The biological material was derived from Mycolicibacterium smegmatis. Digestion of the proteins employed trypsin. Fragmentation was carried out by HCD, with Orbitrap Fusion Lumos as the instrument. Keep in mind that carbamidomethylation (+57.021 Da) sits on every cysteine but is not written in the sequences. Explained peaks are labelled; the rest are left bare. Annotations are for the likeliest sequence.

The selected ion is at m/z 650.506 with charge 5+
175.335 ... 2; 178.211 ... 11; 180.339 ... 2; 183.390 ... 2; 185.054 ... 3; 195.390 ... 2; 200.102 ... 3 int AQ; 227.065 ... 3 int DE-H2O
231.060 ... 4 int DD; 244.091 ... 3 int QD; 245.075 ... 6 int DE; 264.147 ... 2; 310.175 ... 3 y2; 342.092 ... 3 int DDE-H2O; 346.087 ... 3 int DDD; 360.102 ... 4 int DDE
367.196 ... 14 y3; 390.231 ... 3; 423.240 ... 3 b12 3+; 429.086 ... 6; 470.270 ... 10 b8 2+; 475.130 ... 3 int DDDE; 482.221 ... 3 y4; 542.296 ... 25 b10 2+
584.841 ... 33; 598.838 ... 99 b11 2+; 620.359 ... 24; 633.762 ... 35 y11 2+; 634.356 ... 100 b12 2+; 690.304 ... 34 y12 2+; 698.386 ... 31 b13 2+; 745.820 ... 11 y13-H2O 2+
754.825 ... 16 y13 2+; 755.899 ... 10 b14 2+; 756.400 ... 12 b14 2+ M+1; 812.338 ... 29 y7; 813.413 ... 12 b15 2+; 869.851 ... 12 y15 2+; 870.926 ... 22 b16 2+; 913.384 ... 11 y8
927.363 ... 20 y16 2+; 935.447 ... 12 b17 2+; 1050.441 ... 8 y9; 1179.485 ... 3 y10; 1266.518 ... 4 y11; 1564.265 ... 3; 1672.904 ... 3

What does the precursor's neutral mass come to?
A neutral mass of 3247.494 Da follows from (m/z − 1.00728) × 5.

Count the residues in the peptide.
Residues: 29.

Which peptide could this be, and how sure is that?
LAVRDRIDSGLAQDDDELSEHTNDTDGYK
Confidence: 0.99